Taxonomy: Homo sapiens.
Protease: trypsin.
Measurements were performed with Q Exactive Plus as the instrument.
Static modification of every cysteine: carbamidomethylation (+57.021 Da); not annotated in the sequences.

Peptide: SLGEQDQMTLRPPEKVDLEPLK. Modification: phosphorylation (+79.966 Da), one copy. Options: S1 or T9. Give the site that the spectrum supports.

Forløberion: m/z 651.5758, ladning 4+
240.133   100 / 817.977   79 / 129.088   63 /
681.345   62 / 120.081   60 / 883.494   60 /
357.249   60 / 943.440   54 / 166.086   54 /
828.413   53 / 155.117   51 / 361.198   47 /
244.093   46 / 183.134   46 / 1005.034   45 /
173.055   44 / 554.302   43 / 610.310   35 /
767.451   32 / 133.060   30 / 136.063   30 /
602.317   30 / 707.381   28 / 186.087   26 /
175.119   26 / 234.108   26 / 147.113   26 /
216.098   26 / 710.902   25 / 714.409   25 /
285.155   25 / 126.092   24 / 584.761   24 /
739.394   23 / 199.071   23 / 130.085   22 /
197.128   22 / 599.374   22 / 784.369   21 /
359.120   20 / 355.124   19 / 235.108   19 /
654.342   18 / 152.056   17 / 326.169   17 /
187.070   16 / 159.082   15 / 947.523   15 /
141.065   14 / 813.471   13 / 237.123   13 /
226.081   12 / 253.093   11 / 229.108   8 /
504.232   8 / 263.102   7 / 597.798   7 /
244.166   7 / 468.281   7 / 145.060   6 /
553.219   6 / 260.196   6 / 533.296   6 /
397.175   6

The modification must be on S1, not on T9, to fit y14++ at 817.977, y15++ at 883.494 and y17++ at 1005.034. Site assignment: S1 (S(+79.97)LGEQDQMTLRPPEKVDLEPLK).

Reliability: 0.99
Assignments: {"y1+": 147.113, "y2+": 260.196, "y3+": 357.249, "y5+": 599.374, "y6+": 714.409, "y7+": 813.471, "y12++": 710.902, "y13++": 767.451, "y14++": 817.977, "y15++": 883.494, "y16++": 947.523, "y17++": 1005.034, "y1-NH3+": 130.085, "y4-H2O+": 468.281, "b3-H3PO4+": 240.133, "a2+": 253.093}